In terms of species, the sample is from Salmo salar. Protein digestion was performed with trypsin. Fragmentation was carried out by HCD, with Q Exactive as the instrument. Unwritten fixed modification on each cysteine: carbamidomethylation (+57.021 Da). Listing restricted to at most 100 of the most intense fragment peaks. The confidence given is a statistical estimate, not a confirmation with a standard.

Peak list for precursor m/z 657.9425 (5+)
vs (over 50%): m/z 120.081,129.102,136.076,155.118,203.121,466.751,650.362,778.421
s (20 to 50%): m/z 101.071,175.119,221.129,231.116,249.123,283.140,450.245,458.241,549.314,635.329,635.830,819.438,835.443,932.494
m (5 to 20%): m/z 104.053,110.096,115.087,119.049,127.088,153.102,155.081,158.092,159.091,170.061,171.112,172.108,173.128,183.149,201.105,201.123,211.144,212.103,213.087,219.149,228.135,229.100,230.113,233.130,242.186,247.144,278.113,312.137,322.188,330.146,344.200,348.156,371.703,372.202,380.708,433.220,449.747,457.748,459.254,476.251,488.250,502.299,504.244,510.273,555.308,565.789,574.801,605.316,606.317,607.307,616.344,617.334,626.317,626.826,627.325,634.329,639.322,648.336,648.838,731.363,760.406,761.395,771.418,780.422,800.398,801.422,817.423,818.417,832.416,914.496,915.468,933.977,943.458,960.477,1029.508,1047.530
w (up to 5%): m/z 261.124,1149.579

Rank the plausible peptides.
VMIKPYSPMTFVQTDKPIYNPGQTVQFR [almost certain, 99%]

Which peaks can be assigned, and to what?
y5 650.362
a2 203.121
immonium Y 136.076
immonium F 120.081
y8++ 466.751
y6 778.421
b2 231.116
y3 450.245
internal PGQ 283.140
y4 549.314
b7 819.438
y8-NH3++ 458.241
y7 835.443
y8 932.494
immonium Q 101.071
y1 175.119
internal TF-CO 221.129
internal TF 249.123
internal PG 155.081
y8-H2O++ 457.748
y2 322.188
b11++ 13C 648.838
internal IK 242.186
internal PYS 348.156
internal KPYS 476.251
b11++ 648.336
internal PI-CO 183.149
y7-NH3 818.417
internal NP 212.103
y6-H2O++ 380.708
y8-NH3 915.468
internal VQ 228.135
internal PMT 330.146
internal PMT-H2O 312.137
internal PI 211.144
y6-NH3 761.395
b3 344.200
internal TV-CO 173.128
y3-NH3 433.220
b11-H2O++ 639.322
b10-H2O++ 565.789
b9 1047.530
y6-H2O 760.406
internal FV-CO 219.149
internal PM-CO 201.105
internal PIYN 488.250
internal PM 229.100
internal YN 278.113
internal PG-CO 127.088
internal PY-CO 233.130
immonium M 104.053
b16++ 933.977
b10++ 574.801
internal TV 201.123
y1-NH3 158.092
internal FV 247.144
internal IKPY 502.299
internal QT 230.113
b8-H2O++ 449.747
internal PY 261.124

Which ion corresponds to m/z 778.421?
The peak at m/z 778.421 comes from y6, that is, the last 6 residues (QTVQFR), charge 1+.

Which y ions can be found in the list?
y1, y2, y3, y4, y5, y6, y7 and y8.